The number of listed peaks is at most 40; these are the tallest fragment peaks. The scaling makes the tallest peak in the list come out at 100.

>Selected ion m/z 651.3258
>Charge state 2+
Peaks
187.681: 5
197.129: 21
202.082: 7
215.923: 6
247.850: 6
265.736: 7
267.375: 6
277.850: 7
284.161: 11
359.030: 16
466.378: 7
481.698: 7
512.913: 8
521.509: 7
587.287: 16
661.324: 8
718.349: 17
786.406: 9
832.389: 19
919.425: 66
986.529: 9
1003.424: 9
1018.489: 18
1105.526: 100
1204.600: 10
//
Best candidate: PVSVSNGAANTER, 0.99
Modifications: none
Chemical formula: C52H88N18O21
Calculated monoisotopic mass: 1300.6371 Da
Explained intensity: 69%
Backbone bonds with an ion: 7 of 12
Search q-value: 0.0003
Protein match: Suppressor of yeast profilin deletion (SYP1, P25623)
Position in protein: 273-285
Organism: Saccharomyces cerevisiae
Stretches of unproven order: A8-R13
Fragment assignments: 661.324 y6 | 718.349 y7 | 832.389 y8 | 919.425 y9 | 1018.489 y10 | 1105.526 y11 | 1204.600 y12 | 197.129 b2 | 284.161 b3 | 202.082 internal SN

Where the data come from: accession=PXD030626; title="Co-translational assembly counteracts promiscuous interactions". Biological source: Saccharomyces cerevisiae. Recorded for this sample: material: affinity pull-down eluate. Protease used: trypsin. MS/MS acquired on Orbitrap Fusion Lumos. Multiply charged fragments may be listed at their singly charged m/z, since the data were charge-deconvoluted.